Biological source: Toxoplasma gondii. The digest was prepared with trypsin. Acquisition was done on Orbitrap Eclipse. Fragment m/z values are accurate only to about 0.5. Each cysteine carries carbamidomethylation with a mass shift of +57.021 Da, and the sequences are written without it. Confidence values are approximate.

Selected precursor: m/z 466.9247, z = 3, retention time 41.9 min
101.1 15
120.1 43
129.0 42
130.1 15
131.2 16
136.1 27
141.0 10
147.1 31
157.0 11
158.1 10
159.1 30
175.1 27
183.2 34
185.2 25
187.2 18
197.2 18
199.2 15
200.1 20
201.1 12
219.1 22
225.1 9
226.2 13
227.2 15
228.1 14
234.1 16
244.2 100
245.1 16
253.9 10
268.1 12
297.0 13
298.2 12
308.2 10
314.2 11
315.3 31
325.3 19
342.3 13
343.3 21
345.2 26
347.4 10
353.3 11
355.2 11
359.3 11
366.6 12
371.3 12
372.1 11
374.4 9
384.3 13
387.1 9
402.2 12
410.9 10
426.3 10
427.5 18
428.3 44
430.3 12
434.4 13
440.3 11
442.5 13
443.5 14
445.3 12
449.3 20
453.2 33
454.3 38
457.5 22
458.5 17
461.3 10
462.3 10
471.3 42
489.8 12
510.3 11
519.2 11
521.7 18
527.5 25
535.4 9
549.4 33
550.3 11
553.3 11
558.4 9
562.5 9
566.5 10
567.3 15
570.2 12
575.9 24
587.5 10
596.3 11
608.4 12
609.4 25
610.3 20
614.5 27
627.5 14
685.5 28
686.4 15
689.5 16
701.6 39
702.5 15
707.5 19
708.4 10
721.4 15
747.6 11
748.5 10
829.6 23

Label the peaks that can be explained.
147.1 → y1
244.2 → y2
315.3 → y3
428.3 → y4
527.5 → y5
614.5 → y6
701.6 → y7
829.6 → y9
471.3 → b5
226.2 → y2-H2O
268.1 → b3-NH3
325.3 → b4-NH3
453.2 → b5-H2O
454.3 → b5-NH3
553.3 → b6-NH3
101.1 → a1
314.2 → b7 2+ or a4
342.3 → b4 or y7-H2O 2+
702.5 → y7 iso1

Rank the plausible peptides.
QVGGEVGASSVLAPK
Confidence: almost certain, 99%

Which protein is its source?
Ribosomal protein RPL12 (RPL12, A0A125YT49), residues 17 to 31.